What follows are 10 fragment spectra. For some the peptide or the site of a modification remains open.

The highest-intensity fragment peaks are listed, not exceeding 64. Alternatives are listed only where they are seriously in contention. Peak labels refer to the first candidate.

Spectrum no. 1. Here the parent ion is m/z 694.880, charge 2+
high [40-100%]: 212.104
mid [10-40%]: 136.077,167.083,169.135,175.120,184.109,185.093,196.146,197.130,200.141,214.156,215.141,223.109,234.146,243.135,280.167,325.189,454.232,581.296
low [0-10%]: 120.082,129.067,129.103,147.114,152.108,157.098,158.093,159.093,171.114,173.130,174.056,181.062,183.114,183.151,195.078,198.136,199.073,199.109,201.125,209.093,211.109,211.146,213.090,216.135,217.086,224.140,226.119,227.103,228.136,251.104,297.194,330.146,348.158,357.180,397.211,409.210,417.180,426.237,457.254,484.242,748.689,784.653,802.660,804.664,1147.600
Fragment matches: 147.114: y1, 234.146: y2, 397.211: y3, 484.242: y4, 581.296: y5, 1147.600: y10, 129.103: y1-H2O, 216.135: y2-H2O, 224.140: b2-H2O, 214.156: a2, 136.077: imm(Y)
Top hit: QIPNIEIPSYSK, 90%
Formula: C63H101N15O20; Monoisotopic mass: 1387.7347 Da

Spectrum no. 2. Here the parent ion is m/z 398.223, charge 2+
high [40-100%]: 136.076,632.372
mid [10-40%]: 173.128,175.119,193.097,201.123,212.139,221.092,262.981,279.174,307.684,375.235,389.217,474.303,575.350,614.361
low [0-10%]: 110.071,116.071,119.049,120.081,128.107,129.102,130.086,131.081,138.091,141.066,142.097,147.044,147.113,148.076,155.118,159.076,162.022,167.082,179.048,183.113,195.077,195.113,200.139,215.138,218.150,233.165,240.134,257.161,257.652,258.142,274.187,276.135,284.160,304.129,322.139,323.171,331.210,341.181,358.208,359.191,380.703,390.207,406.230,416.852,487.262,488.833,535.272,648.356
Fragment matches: 175.119: y1, 274.187: y2, 375.235: y3, 474.303: y4, 575.350: y5, 632.372: y6, 221.092: b2, 322.139: b3, 257.161: y2-NH3, 358.208: y3-NH3, 279.174: y5-H2O²⁺, 614.361: y6-H2O, 307.684: y6-H2O²⁺, 304.129: b3-H2O, 193.097: a2, 389.217: prec-H2O²⁺, 131.081: GT-CO internal, 141.066: GT-H2O internal, 159.076: GT internal, 173.128: TV-CO internal, 183.113: TV-H2O internal, 201.123: TV internal, 359.191: GTVT internal, 136.076: imm(Y)
Top hit: YGTVTVR, 95%
Formula: C35H58N10O11; Monoisotopic mass: 794.4287 Da

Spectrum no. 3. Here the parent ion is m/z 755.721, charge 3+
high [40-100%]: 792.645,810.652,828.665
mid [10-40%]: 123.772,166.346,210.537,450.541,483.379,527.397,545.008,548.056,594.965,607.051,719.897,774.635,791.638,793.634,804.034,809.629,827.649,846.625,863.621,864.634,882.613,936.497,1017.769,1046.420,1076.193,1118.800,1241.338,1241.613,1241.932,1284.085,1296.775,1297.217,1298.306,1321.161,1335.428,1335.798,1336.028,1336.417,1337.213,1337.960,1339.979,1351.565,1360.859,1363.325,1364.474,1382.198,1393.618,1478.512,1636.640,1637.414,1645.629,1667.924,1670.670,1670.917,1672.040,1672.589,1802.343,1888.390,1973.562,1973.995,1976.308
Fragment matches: no assignments
Top hit: unidentified

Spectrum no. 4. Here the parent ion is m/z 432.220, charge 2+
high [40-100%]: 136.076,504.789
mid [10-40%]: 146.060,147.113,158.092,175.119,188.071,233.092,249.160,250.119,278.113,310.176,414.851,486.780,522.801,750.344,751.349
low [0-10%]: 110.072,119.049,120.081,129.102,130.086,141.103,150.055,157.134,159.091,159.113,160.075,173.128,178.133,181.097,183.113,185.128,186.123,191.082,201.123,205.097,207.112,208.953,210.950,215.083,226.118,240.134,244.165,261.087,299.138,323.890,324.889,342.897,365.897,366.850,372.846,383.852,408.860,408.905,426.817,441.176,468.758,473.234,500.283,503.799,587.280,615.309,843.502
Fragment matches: 147.113: y1, 244.165: y2, 750.344: y7, 201.123: b2, 129.102: y1-H2O, 130.086: y1-NH3, 183.113: b2-H2O, 173.128: a2
Top hit: LSSM(ox)ANPK, 50% or LYNDNPK, 10%

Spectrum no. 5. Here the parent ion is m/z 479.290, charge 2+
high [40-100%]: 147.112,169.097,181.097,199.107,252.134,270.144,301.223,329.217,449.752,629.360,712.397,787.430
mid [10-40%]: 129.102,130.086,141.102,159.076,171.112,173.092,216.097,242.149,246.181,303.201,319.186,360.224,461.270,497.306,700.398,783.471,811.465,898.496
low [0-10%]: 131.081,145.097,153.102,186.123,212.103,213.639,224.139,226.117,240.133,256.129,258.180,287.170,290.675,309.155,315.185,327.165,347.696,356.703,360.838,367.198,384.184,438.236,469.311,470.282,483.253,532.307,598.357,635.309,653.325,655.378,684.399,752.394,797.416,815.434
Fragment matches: no assignments
Top hit: unknown

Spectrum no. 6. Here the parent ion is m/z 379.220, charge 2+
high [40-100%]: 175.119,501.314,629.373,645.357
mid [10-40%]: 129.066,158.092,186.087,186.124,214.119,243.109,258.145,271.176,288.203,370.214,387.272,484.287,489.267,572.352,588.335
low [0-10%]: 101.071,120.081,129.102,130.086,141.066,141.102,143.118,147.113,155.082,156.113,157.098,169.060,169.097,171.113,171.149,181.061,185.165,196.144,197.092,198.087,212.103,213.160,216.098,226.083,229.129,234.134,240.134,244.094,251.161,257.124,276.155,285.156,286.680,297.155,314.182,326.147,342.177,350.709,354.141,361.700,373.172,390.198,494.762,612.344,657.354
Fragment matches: 175.119: y1, 288.203: y2, 387.272: y3, 501.314: y4, 251.161: y4²⁺, 572.352: y5, 286.680: y5²⁺, 629.373: y6, 350.709: y7²⁺, 129.066: b2, 186.087: b3, 257.124: b4, 271.176: y2-NH3, 484.287: y4-NH3, 612.344: y6-NH3, 354.141: b5-NH3, 101.071: a2, 158.092: a3, 229.129: a4, 370.214: prec-H2O²⁺, 185.165: VL-CO internal, 186.124: NV-CO internal, 213.160: VL internal, 214.119: NV internal, 243.109: GAN internal, 285.156: ANV internal, 342.177: GANV internal
Top hit: GAGANVLR, 95%
Formula: C31H56N12O10; Monoisotopic mass: 756.4242 Da

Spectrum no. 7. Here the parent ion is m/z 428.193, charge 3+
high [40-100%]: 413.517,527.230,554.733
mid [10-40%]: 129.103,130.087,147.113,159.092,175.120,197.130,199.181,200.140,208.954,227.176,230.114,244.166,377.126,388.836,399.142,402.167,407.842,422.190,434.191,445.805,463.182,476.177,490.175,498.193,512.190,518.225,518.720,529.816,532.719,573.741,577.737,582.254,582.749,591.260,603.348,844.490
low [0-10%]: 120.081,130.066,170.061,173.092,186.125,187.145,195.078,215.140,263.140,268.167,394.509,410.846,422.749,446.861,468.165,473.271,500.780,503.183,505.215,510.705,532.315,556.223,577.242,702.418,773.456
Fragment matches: no assignments
Top hit: unidentified

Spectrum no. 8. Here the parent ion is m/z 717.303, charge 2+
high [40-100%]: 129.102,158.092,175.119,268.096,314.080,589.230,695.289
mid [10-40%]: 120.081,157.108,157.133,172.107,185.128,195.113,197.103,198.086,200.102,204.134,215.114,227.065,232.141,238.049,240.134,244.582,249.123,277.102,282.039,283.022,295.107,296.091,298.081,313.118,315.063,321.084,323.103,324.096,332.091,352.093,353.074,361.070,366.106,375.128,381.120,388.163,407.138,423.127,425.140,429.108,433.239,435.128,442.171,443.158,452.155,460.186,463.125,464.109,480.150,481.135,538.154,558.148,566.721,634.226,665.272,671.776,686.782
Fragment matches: no assignments
Top hit: unassigned

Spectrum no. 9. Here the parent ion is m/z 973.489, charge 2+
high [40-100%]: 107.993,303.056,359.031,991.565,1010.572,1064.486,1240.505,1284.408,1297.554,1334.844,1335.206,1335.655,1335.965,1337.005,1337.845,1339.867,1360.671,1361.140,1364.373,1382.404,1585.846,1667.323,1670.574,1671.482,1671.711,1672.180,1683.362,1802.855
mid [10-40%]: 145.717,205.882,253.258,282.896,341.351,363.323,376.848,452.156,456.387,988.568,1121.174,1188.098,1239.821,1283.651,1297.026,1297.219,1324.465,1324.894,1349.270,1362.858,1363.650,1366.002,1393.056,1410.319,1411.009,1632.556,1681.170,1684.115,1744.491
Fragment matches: no assignments
Top hit: unidentified

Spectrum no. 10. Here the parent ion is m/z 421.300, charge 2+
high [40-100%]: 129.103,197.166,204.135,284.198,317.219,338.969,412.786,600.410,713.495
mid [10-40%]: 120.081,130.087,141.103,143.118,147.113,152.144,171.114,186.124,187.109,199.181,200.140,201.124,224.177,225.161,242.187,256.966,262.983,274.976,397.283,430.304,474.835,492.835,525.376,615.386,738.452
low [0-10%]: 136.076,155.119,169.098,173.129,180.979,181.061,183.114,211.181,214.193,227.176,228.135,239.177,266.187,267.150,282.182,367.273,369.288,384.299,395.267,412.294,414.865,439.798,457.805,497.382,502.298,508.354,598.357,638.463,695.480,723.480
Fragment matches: 147.113: y1, 204.135: y2, 317.219: y3, 430.304: y4, 600.410: y6, 713.495: y7, 242.187: b2, 412.294: b4, 525.376: b5, 638.463: b6, 695.480: b7, 129.103: y1-H2O, 130.087: y1-NH3, 186.124: y2-H2O, 187.109: y2-NH3, 224.177: b2-H2O, 225.161: b2-NH3, 282.182: b3-NH3, 395.267: b4-NH3, 508.354: b5-NH3, 214.193: a2, 384.299: a4, 497.382: a5, 412.786: prec-NH3²⁺, 143.118: LG-CO internal, 171.114: LG internal, 199.181: LI-CO internal, 227.176: LI internal, 284.198: LGL internal, 397.283: LGLI internal
Top hit: KLGLILGK, 90%
Formula: C40H76N10O9; Monoisotopic mass: 840.5797 Da

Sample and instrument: Sample: Mytilus galloprovincialis. The sample: material: digestive gland. Enzyme used for proteolysis: trypsin. Data acquired on LTQ Orbitrap Velos.